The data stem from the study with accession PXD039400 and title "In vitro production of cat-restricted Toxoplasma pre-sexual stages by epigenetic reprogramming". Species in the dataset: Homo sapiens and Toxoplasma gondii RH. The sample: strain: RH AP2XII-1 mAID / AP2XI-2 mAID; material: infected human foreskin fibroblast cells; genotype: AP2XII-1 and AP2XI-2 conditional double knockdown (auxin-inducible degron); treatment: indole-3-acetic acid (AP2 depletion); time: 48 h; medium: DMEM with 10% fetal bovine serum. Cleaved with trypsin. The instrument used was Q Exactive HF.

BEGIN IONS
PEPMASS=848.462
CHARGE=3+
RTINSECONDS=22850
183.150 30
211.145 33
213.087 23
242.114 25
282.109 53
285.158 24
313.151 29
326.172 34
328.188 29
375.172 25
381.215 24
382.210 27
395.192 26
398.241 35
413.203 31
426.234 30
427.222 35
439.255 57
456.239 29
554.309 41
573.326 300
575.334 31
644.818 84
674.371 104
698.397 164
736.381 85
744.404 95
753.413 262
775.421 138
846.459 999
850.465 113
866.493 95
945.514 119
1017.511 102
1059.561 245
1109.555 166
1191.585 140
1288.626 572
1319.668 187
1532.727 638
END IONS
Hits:
1. DPSIINLLTSAVLM[Oxidation]NVATTPDITK: 90%
Modifications: oxidation on M14
Monoisotopic mass: 2542.3564 Da
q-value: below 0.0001
From protein: Putative GCN1 (BN1205_024090, A0A0F7UX84)
Species: Toxoplasma gondii
Observed mass: 2542.364 Da
Assignments:
m/z 213.087: b2
m/z 282.109: b3-H2O
m/z 326.172: int(PDI)
m/z 375.172: int(LM[Oxidation]N)
m/z 395.192: b4-H2O
m/z 413.203: b4
m/z 427.222: int(TPDI)
m/z 573.326: y5
m/z 674.371: y6
m/z 736.381: b7-NH3
m/z 753.413: b7
m/z 775.421: y7
m/z 846.459: y8
m/z 866.493: b8
m/z 945.514: y9
m/z 1059.561: y10
m/z 1319.668: y12
Looks chimeric with: SGPALPLLDLLESDAHDLPFPGSSFDSVLSHR, 4+, precursor 848.18. Ions: b3 242.114, b4 313.151, b5 426.234, y6 698.397, y12 1288.626